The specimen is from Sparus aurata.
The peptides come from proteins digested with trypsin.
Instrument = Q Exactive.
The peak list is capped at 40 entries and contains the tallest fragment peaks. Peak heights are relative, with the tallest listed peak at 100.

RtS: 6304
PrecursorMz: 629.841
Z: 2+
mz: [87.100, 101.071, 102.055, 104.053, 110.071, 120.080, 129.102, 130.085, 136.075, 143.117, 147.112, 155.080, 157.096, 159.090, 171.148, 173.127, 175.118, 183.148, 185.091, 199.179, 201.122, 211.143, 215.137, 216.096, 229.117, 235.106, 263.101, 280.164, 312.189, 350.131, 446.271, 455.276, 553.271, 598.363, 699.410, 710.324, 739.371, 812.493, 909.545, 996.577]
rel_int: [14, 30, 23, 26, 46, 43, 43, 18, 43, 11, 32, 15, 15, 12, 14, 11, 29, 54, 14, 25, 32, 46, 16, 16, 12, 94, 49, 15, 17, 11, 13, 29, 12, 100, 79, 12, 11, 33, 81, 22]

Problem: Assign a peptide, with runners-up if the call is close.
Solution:
1. DFSPLTPNIVR, 0.99

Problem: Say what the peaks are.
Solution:
- 598.363: y5
- 235.106: a2
- 909.545: y8
- 699.410: y6
- 183.148: int PL-CO
- 263.101: b2
- 211.143: int PL
- 120.080: F immonium
- 812.493: y7
- 455.276: y8++
- 175.118: y1
- 996.577: y9
- 312.189: int PLT
- 215.137: int LT
- 157.096: int SP-CO
- 185.091: int SP
- 446.271: y8-H2O++
- 350.131: b3

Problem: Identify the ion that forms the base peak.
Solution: For m/z 598.363, the assignment is y5: the last 5 residues (PNIVR), charge 1+.